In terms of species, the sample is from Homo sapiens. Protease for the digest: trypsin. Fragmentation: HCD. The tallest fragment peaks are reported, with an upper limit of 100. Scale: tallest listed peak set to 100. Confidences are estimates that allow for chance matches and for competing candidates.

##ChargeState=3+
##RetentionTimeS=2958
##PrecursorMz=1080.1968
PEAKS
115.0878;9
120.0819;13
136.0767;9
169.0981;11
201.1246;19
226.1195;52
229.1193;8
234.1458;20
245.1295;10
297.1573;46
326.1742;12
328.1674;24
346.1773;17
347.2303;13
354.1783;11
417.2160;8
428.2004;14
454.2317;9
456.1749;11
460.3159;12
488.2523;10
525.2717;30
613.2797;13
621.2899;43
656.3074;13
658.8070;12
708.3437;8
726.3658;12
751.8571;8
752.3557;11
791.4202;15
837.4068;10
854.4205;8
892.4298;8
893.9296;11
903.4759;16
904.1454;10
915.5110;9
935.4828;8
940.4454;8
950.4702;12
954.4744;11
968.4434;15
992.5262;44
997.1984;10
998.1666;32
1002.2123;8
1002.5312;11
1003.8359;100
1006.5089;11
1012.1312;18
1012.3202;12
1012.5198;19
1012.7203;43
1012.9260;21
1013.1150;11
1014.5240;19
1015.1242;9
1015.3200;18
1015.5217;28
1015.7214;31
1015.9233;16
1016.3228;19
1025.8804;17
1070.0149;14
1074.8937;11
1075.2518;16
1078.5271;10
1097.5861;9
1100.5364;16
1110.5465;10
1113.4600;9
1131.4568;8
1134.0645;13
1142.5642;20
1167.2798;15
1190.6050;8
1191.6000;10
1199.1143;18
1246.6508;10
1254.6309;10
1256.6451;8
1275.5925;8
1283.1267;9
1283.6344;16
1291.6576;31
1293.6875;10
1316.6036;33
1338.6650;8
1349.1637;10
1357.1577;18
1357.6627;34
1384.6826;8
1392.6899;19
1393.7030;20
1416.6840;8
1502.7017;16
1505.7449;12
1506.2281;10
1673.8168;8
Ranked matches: {"DLPQAMGQLQQQLNGLSVSEGHDSEDILSK via the M+1 peak": "90%"}
Calculated mass: 3236.5619 Da | Share of listed intensity explained: 43% | Cleavages seen: 18 of 29 | Residues whose order the peaks leave open: D1-L2, G7-Q8, N14-L16, S19-E20, G21-D23, S24-D26, S29-K30
Fragment ions:
  1003.8359 y28³⁺
  297.1573 int. PQA
  1357.6627 y25²⁺ isotope
  1316.6036 y12
  1291.6576 y24²⁺
  525.2717 b5
  234.1458 y2
  1142.5642 y21²⁺
  201.1246 a2
  1392.6899 y26²⁺
  1357.1577 y25²⁺
  1199.1143 y22²⁺
  1502.7017 y14
  1100.5364 y10
  1283.6344 y24-NH3²⁺ isotope
  791.4202 y7
  428.2004 int. PQAM
  1070.0149 y20-NH3²⁺
  613.2797 int. PQAMGQ
  656.3074 b6
  347.2303 y3
  1134.0645 y21-NH3²⁺
  950.4702 y18²⁺
  326.1742 b3
  658.8070 y12²⁺
  460.3159 y4
  752.3557 y14²⁺ isotope
  954.4744 b9
  893.9296 y17²⁺
  1078.5271 y20²⁺
  1254.6309 y23-NH3²⁺
  454.2317 b4
  1283.1267 y24-NH3²⁺
  751.8571 y14²⁺
  1190.6050 y22-NH3²⁺
  708.3437 y13²⁺
  229.1193 b2
  1338.6650 b12